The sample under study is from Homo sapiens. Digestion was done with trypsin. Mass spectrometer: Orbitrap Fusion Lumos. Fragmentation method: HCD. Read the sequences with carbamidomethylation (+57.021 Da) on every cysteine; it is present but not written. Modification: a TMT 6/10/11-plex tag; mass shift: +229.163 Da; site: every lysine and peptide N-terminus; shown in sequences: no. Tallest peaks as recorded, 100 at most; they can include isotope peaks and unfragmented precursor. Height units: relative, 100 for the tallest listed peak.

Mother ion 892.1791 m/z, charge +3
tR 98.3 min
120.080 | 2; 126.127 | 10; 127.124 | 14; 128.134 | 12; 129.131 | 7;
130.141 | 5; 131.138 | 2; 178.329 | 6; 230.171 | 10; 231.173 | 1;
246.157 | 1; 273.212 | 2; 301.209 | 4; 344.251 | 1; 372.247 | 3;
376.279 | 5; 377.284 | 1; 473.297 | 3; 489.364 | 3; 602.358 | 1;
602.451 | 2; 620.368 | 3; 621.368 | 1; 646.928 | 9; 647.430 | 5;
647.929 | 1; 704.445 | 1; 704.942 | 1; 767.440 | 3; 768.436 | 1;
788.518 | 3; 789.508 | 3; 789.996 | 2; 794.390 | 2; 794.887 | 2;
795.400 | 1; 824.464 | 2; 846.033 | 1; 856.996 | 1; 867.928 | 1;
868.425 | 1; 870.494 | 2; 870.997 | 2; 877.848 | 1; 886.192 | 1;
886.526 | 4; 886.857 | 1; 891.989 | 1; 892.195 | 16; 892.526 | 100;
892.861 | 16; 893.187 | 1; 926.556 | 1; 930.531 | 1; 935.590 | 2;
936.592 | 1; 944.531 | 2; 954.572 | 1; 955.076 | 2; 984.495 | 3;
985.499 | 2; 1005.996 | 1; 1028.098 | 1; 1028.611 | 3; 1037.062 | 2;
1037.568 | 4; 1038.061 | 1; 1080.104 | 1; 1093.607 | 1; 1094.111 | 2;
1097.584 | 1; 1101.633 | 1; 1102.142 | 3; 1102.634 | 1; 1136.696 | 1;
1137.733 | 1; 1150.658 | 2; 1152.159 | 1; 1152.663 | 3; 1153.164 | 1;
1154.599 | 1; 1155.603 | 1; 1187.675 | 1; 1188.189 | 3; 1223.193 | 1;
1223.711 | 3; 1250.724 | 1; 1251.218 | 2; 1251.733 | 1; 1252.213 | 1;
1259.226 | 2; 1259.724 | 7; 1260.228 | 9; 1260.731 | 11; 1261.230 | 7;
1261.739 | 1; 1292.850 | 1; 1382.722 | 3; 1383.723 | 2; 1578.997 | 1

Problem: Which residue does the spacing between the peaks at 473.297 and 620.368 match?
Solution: Here the gap is 147.071, a match for phenylalanine (F) with its residue mass of 147.068.

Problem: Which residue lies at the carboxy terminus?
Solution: That is lysine (K).

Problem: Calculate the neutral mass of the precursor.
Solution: 2673.515 Da, the result of (m/z minus 1.00728) times 3.

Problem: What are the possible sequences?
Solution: AATFFGCIGIDKFGEILK
P(correct): 99%

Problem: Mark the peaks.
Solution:
* 376.279 = y1
* 489.364 = y2
* 602.451 = y3
* 788.518 = y5
* 935.590 = y6
* 1292.850 = y7
* 646.928 = y7^2
* 704.445 = y8^2
* 789.508 = y10^2
* 846.033 = y11^2
* 954.572 = y13^2
* 1028.098 = y14^2
* 1101.633 = y15^2
* 1152.159 = y16^2
* 1187.675 = y17^2
* 301.209 = b1
* 372.247 = b2
* 473.297 = b3
* 620.368 = b4
* 767.440 = b5
* 824.464 = b6
* 984.495 = b7
* 1097.584 = b8
* 1154.599 = b9
* 1382.722 = b11
* 870.494 = b12^2
* 1037.062 = b15^2
* 1093.607 = b16^2
* 602.358 = b4-18
* 273.212 = a1
* 344.251 = a2
* 886.192 = precursor-18^3
* 886.526 = precursor-17^3
* 892.195 = precursor^3
* 120.080 = F immonium
* 230.171 = cleaved tag
* 126.127 = reporter ion
* 127.124 = reporter ion
* 128.134 = reporter ion
* 129.131 = reporter ion
* 130.141 = reporter ion
* 131.138 = reporter ion
* 231.173 = cleaved tag M+1
* 377.284 = y1 M+1
* 621.368 = b4 M+1
* 647.430 = y7^2 M+1
* 647.929 = y7^2 M+2
* 704.942 = y8^2 M+1
* 870.997 = b12^2 M+1
* 886.857 = precursor-17^3 M+1
* 936.592 = y6 M+1
* 955.076 = y13^2 M+1
* 985.499 = b7 M+1
* 1037.568 = b15^2 M+1
* 1038.061 = b15^2 M+2
* 1094.111 = b16^2 M+1
* 1152.663 = y16^2 M+1
* 1153.164 = y16^2 M+2
* 1155.603 = b9 M+1
* 1383.723 = b11 M+1

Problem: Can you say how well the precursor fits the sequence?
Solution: The expected m/z is 892.1797, making the error -0.7 ppm.